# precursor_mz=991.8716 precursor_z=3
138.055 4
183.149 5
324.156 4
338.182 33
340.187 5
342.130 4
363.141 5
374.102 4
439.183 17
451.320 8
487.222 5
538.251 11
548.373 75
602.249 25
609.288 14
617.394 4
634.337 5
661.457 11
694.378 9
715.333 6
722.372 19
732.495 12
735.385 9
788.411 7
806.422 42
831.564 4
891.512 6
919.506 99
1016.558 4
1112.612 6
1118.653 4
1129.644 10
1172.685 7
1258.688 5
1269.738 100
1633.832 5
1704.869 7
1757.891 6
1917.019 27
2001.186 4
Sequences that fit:
* [TMTpro]-EAETALPIEM[Oxidation]DLAPPEDVALPK[TMTpro]: 99%
Molecular formula: C120[13C]14H219N25[15N]4O43S
Calculated mass: 2972.5913 Da
Share of listed intensity explained: 80%
Backbone bonds with an ion: 15 of 21
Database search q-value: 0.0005
Observed mass: 2972.593 Da
Explained peaks: 451.32 = y1, 548.37 = y2, 661.46 = y3, 732.50 = y4, 831.56 = y5, 1172.69 = y8, 1269.74 = y9, 634.34 = b3, 735.39 = b4, 806.42 = b5, 919.51 = b6, 1016.56 = b7, 1129.64 = b8, 1258.69 = b9, 1633.83 = b12, 1704.87 = b13, 788.41 = b5-H2O, 891.51 = a6, 324.16 = internal PPE, 340.19 = internal PIE, 342.13 = internal PED, 439.18 = internal PPED, 487.22 = internal PIEM[Oxidation], 538.25 = internal PPEDV, 602.25 = internal PIEM[Oxidation]D, 609.29 = internal PPEDVA, 715.33 = internal PIEM[Oxidation]DL

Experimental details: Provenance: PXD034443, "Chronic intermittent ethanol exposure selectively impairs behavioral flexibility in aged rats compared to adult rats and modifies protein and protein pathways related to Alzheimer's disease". Sample species: Rattus norvegicus. Recorded for this sample: material: hippocampus; time: aged (70 weeks old at start); tmt mix: ethanol gavage and water gavage rats; fraction: 13. The sample was digested using trypsin. Instrument | Q Exactive HF.